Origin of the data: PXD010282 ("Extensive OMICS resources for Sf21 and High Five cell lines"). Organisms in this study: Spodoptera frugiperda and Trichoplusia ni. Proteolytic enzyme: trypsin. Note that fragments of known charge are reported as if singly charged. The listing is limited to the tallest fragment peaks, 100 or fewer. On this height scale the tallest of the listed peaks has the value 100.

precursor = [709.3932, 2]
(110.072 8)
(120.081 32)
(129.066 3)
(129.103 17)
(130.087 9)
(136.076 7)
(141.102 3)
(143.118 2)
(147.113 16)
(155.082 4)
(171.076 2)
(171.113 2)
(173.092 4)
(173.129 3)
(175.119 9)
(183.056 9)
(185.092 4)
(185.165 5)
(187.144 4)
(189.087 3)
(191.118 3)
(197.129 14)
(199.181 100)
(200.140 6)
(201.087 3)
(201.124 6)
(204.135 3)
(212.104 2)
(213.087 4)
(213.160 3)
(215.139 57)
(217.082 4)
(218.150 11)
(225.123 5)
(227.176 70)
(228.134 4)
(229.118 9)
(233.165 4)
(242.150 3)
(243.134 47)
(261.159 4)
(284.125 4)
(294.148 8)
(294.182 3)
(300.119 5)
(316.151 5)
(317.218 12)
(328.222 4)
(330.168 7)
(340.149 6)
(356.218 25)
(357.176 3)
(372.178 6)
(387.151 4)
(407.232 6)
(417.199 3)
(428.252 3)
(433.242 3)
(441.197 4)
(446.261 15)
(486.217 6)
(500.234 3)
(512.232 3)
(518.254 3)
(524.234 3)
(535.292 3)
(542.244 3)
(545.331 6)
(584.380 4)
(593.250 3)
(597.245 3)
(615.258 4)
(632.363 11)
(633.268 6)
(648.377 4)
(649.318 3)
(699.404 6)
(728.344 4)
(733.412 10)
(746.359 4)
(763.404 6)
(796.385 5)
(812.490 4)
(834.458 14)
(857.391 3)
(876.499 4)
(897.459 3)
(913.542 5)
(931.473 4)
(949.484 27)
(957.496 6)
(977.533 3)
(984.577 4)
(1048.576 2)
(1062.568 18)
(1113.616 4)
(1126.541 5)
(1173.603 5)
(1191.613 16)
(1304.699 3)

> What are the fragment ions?
y1 = 147.11, y2 = 218.15, y3 = 317.22, y4 = 446.26, y5 = 545.33, y6 = 632.36, y7 = 733.41, y8 = 834.46, y9 = 949.48, y10 = 1062.57, y11 = 1191.61, y12 = 1304.70, b2 = 227.18, b3 = 356.22, y1-18 = 129.10, y1-17 = 130.09, y2-18 = 200.14, y2-17 = 201.12, y4-18 = 428.25, y9-18 = 931.47, y11-18 = 1173.60, a2 = 199.18, a3 = 328.22, int(VA-28) = 143.12, int(TS-18) = 171.08, int(VA) = 171.11, int(TS) = 189.09, int(LE-28) = 215.14, int(DT) = 217.08, int(LE-18) = 225.12, int(ID) = 229.12, int(LE) = 243.13, int(SVE) = 316.15, int(IDT) = 330.17, int(TSVE) = 417.20

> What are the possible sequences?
{"ILEIDTTSVEVAK": "99%"}